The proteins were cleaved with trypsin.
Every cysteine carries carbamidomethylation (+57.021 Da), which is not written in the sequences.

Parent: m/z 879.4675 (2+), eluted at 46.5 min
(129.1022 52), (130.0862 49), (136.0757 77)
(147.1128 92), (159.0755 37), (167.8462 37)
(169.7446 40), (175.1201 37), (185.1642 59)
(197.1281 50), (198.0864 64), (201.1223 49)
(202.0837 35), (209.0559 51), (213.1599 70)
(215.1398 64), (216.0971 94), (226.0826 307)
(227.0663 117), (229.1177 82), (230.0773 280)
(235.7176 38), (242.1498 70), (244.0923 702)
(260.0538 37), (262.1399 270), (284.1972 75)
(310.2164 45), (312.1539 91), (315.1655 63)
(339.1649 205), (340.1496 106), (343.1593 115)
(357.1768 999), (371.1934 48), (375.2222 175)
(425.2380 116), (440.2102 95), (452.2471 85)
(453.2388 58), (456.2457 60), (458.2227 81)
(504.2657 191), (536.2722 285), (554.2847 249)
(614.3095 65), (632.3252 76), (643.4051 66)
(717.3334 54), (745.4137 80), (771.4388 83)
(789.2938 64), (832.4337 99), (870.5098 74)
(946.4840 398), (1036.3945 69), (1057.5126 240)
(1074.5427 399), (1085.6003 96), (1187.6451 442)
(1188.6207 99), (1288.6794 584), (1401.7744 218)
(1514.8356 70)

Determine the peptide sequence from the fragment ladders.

The precursor ion at m/z 879.4675 carries charge 2+, so its neutral mass is 1756.920 Da.

From a start of water plus a proton (19.018), the y ions read from the C-terminal end:
y1 147.1128: +128.0950 = K
y2 262.1399: +115.0271 = D
y3 375.2222: +113.0823 = L/I
y4 504.2657: +129.0435 = E
y5 632.3252: +128.0595 = Q
y6 745.4137: +113.0885 = L/I
y7 832.4337: +87.0200 = S
y8 946.4840: +114.0503 = N
y9 1074.5427: +128.0587 = Q
y11 1288.6794: +214.1367 = a gap (could be L/I + T, in either order)
y12 1401.7744: +113.0950 = L/I
From the last y ion to the intact peptide (MH+): 356.15 = an open gap

The b-ion series, read from the N-terminus, with a start of 1.007 (one proton):
b2 244.0923: +243.0850 = a gap (could be D + Q, or E + N, or G + W, in either order)
b3 357.1768: +113.0845 = L/I

The steps fix <243.0850>LL<214.1367>QNSLQELDK, where a mass stands for residues that they leave open. L is written for L/I.

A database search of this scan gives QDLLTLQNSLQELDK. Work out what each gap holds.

243.0850 Da is QD, whose residues add up to 243.086.
214.1367 Da is TL, whose residues add up to 214.132.
Whole peptide: calculated 1756.921 Da, measured 1756.920.

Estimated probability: 0.99
Peaks accounted for:
129.1022 → y1-H2O
130.0862 → y1-NH3
147.1128 → y1
197.1281 → internal-LT-H2O
201.1223 → internal-SL
202.0837 → internal-NS
215.1398 → internal-LT
216.0971 → a2
226.0826 → b2-H2O
227.0663 → b2-NH3
229.1177 → internal-DL
242.1498 → internal-LQ
244.0923 → b2
262.1399 → y2
315.1655 → internal-NSL
339.1649 → b3-H2O
340.1496 → b3-NH3
357.1768 → b3
371.1934 → internal-LQE
375.2222 → y3
452.2471 → b4-H2O
453.2388 → b4-NH3
458.2227 → internal-SLQE
504.2657 → y4
554.2847 → b5-NH3
614.3095 → y5-H2O
632.3252 → y5
745.4137 → y6
832.4337 → y7
946.4840 → y8
1057.5126 → y9-NH3
1074.5427 → y9
1288.6794 → y11
1401.7744 → y12
1514.8356 → y13